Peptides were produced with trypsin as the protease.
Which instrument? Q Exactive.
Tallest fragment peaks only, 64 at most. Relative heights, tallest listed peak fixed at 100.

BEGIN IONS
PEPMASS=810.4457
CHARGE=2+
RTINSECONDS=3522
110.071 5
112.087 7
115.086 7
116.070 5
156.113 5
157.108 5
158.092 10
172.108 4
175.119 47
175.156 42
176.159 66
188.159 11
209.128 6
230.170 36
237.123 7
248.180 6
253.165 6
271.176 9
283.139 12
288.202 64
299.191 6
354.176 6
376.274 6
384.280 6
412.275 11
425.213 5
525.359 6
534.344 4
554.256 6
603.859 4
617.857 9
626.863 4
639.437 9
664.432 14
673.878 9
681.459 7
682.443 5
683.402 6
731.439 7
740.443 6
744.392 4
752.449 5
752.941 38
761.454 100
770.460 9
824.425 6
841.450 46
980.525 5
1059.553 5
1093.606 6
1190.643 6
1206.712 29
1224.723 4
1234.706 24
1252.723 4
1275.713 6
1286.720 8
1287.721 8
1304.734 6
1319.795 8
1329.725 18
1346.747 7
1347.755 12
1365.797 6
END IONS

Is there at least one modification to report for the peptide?
Yes; a TMT 6/10/11-plex tag on the N-terminus and phosphorylation on S1.

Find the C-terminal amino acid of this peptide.
It is arginine (R).

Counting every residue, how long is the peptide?
12 amino acid residues.

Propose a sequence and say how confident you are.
{"(+229.16)-S(+79.97)LLRPGQAAELR": 0.99}

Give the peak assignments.
112.09 (Imm-R-NH3), 157.11 (y1-H2O), 158.09 (y1-NH3), 175.12 (y1), 230.17 (intact tag), 271.18 (y2-NH3), 283.14 (internal PGQ), 288.20 (y2), 354.18 (internal PGQA), 412.28 (b2-H3PO4), 425.21 (internal PGQAA), 525.36 (b3-H3PO4), 554.26 (internal PGQAAE), 603.86 (y11-NH3 2+), 617.86 (b10-H3PO4 2+), 681.46 (b4-H3PO4), 744.39 (y7), 761.45 (p-H3PO4 2+), 824.43 (y8-NH3), 841.45 (y8), 980.53 (y9-NH3), 1093.61 (y10-NH3), 1206.71 (y11-NH3), 1234.71 (b10-H3PO4)

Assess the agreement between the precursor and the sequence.
The m/z calculates to 810.4452, so the error is +0.6 ppm.